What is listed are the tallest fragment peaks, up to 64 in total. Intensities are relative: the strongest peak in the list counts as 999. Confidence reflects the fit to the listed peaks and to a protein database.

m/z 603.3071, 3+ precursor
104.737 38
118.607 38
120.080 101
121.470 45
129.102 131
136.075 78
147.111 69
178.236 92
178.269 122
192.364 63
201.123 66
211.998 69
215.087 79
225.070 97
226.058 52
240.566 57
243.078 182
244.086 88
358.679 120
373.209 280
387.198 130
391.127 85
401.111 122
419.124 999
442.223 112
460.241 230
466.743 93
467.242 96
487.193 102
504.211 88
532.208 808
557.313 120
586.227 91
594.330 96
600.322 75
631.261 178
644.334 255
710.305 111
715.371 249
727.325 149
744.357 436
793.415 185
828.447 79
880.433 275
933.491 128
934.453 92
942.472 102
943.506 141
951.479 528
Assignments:
| m/z | ion |
|---|---|
| 147.11 | y1 +K |
| 373.21 | y3 +PE |
| 460.24 | y4 +S |
| 793.42 | y7 +GYL |
| 880.43 | y8 +S |
| 951.48 | y9 +A |
| 631.26 | b6 |
| 744.36 | b7 +L |
| 129.10 | y1-H2O |
| 442.22 | y4-H2O |
| 934.45 | y9-NH3 |
| 467.24 | y9-H2O 2+ |
| 727.33 | b7-NH3 |
| 136.08 | Y immonium |
Putative peptide: GSKEDNLIASGYLSPEK (confidence 99%)
Mods: none | Chemical formula: C78H126N20O29 | Calculated mass: 1806.9000 Da | Precursor error: -0.3 ppm | Explained intensity: 35% | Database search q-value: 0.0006 | Neutral mass: 1806.899 Da | Order not shown by the fragments: G1-N6, G11-L13, P15-E16

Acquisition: The sample: organism: Saccharomyces cerevisiae. The sample was digested using trypsin. Peptide fragmentation: HCD.